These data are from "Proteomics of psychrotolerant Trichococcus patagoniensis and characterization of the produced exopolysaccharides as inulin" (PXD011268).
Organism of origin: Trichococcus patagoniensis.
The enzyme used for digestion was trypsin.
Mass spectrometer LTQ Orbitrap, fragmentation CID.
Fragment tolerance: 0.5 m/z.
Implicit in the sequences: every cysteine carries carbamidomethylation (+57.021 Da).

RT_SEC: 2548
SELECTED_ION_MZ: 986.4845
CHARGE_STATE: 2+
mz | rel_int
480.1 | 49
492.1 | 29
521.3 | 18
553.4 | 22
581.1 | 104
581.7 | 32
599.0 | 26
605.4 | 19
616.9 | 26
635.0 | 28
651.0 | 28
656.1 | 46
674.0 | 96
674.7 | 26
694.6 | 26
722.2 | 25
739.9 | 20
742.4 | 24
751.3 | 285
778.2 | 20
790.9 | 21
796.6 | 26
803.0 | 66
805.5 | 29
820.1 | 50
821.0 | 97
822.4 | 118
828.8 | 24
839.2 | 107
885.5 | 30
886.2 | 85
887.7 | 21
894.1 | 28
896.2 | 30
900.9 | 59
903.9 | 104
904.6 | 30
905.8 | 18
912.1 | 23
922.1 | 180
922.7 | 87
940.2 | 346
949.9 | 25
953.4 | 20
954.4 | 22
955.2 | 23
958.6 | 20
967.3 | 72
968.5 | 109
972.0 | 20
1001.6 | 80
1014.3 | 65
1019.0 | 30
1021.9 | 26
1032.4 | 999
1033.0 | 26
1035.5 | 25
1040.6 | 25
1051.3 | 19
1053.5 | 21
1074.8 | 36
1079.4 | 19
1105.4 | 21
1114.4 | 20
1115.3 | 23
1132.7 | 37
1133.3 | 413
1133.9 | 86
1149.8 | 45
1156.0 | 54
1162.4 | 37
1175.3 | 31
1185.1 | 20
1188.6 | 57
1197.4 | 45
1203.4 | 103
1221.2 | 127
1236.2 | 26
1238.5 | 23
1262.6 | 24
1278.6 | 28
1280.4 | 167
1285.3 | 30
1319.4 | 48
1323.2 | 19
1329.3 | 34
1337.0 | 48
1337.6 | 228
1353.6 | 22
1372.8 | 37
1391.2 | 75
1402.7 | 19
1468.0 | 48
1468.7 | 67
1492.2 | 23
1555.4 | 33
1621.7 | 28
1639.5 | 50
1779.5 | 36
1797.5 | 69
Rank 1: SIDTSMGFTPLAGITM[Oxidation]GTR
How sure: firm, 99%
Molecular formula: C83H138N22O29S2
Calculated monoisotopic mass: 1970.9441 Da
Cleavages seen: 12 of 18
From protein: Acetate kinase (ackA, A0A2T5IR71)
Residues: 222-240
Precursor neutral mass: 1970.954 Da
What each peak is: {"480.1": "y4+", "581.1": "y5+", "635.0": "b6+", "674.0": "b7-H2O+", "751.3": "y7+", "821.0": "b8-H2O+", "822.4": "y8+", "839.2": "b8+", "886.2": "y17++", "922.1": "b9-H2O+", "940.2": "b9+", "1014.3": "y10-H2O+", "1032.4": "y10+", "1133.3": "y11+", "1203.4": "b12-H2O+", "1221.2": "b12+", "1262.6": "y12-H2O+", "1278.6": "b13+", "1280.4": "y12+", "1337.6": "y13+", "1468.7": "y14+", "1621.7": "b16-H2O+", "1797.5": "b18+"}